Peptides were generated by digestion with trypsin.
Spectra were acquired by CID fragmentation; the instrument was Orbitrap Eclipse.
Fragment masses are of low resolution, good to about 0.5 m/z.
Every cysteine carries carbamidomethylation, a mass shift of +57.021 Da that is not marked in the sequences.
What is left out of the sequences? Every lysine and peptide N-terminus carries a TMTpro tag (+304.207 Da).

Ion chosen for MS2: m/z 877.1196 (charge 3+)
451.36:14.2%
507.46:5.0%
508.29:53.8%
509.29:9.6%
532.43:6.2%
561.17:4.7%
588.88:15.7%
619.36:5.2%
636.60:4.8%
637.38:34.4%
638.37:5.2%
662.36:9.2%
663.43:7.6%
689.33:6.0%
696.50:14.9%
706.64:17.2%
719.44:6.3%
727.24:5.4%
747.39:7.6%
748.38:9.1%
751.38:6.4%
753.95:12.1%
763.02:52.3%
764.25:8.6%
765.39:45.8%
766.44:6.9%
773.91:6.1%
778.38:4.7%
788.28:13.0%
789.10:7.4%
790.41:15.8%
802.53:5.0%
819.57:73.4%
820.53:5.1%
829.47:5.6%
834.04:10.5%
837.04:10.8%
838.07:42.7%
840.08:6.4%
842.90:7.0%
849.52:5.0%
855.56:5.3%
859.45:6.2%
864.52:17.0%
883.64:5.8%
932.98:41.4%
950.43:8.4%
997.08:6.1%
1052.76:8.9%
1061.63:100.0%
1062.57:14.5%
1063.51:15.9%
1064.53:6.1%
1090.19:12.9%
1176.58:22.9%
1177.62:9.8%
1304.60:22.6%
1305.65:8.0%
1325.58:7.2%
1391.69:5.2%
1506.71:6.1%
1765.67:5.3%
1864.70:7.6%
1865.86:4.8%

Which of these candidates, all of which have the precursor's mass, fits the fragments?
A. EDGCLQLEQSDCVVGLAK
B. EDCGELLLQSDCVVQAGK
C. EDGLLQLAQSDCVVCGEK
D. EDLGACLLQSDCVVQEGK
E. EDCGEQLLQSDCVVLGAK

D, which is EDLGACLLQSDCVVQEGK. Count the b and y ions that match: 3 for A, 4 for B, 4 for C, 21 for D and 4 for E.

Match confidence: 0.99
Annotated peaks:
| m/z | ion |
|---|---|
| 451.36 | y1+ |
| 508.29 | y2+ |
| 509.29 | y2+ iso1 |
| 588.88 | b8++ |
| 619.36 | y3-H2O+ |
| 637.38 | y3+ |
| 638.37 | y3+ iso1 |
| 662.36 | b3+ |
| 696.50 | b10++ |
| 719.44 | b4+ |
| 727.24 | y10++ |
| 747.39 | y4-H2O+ |
| 748.38 | y4-NH3+ |
| 753.95 | b11++ |
| 765.39 | y4+ |
| 766.44 | y4+ iso1 |
| 790.41 | b5+ |
| 834.04 | b12++ |
| 864.52 | y5+ |
| 883.64 | b13++ |
| 932.98 | b14++ |
| 950.43 | b6+ |
| 997.08 | b15++ |
| 1052.76 | b16-H2O++ |
| 1061.63 | b16++ |
| 1063.51 | b7+ |
| 1064.53 | b7+ iso1 |
| 1090.19 | b17++ or y17-NH3++ |
| 1176.58 | b8+ |
| 1177.62 | b8+ iso1 |
| 1304.60 | b9+ |
| 1305.65 | b9+ iso1 |
| 1325.58 | y9+ |
| 1391.69 | b10+ |
| 1506.71 | b11+ |
| 1765.67 | b13+ |